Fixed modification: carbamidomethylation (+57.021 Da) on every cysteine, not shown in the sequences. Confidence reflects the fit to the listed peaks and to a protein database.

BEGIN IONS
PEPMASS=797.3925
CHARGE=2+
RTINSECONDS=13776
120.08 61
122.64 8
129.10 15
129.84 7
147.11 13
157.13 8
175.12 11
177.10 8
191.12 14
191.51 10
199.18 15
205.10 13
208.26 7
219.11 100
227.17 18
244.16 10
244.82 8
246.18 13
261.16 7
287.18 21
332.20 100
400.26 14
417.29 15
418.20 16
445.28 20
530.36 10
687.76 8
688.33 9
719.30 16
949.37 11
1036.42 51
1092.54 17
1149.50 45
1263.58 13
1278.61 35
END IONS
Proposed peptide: FALLLSTEGEDGGER
How sure: 99%
Mods: none; Calculated mass: 1592.7682 Da; Precursor mass error: +1.4 ppm; Share of listed intensity explained: 67%; Backbone bonds with an ion: 8 of 14; Stretches of unproven order: F1-A2, T7-E8, G9-D11, G12-E14
Peak annotations: 219.11 = b2, 332.20 = b3, 120.08 = Imm-F, 1036.42 = y10, 1149.50 = y11, 445.28 = b4, 227.17 = int LL, 719.30 = y7, 418.20 = y4, 417.29 = a4, 199.18 = int LL-CO, 191.12 = a2, 175.12 = y1, 949.37 = y9, 688.33 = y13 2+

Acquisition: Source species: Trichoplax sp. H2. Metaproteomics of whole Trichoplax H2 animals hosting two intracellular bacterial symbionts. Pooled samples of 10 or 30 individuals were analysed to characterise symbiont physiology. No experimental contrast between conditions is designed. Sample conditions: material: whole animals. Cleavage enzyme: trypsin. Instrument: Q Exactive (fragmentation by HCD).